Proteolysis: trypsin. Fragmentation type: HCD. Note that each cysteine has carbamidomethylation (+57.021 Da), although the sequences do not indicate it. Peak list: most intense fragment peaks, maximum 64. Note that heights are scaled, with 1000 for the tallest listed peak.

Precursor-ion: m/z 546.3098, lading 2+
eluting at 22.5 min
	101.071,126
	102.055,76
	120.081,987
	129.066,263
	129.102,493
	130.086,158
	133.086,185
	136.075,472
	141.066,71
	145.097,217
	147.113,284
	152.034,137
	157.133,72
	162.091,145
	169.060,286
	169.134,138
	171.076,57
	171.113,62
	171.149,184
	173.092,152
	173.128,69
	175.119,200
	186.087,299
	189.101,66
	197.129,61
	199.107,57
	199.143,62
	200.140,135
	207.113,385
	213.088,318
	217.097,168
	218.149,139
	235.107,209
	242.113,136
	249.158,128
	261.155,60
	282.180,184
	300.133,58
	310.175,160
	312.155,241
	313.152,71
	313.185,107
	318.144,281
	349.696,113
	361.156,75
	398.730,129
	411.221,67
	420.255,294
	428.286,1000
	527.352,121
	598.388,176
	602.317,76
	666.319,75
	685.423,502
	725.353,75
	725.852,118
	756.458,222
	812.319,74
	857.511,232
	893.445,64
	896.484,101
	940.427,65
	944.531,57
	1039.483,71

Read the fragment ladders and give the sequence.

In neutral form, the 2+ precursor at m/z 546.3098 has a mass of 1090.605 Da.

Here is the y series, read from the C-terminus and starting from water plus a proton (19.018):
y1 147.113: +128.095 = K
y2 218.149: +71.036 = A
y4 428.286: +210.137 = a gap (could be L/I + P, in either order)
y5 527.352: +99.066 = V
y6 598.388: +71.036 = A
y7 685.423: +87.035 = S
y8 756.458: +71.035 = A
y9 857.511: +101.053 = T
y10 944.531: +87.020 = S
From the last y ion to the intact peptide (MH+): 147.08 = F

That gives FSTASAV{210.137}AK; these steps do not settle the rest.

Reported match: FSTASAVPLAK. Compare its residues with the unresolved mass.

PL weighs 210.137, for the gap of 210.137.
Its calculated mass is 1090.602 Da, and the precursor gives 1090.605.

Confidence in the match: firm
Peaks accounted for: imm F = 120.081 | y1-H2O = 129.102 | y1-NH3 = 130.086 | internal TA-CO = 145.097 | y1 = 147.113 | internal VP-CO = 169.134 | internal AV = 171.113 | internal TA = 173.092 | internal VP = 197.129 | y2-H2O = 200.140 | a2 = 207.113 | b2-H2O = 217.097 | y2 = 218.149 | b2 = 235.107 | internal PLA = 282.180 | b3-H2O = 318.144 | y9-H2O²⁺ = 420.255 | y4 = 428.286 | y5 = 527.352 | y6 = 598.388 | y7 = 685.423 | y8 = 756.458 | y9 = 857.511 | y10 = 944.531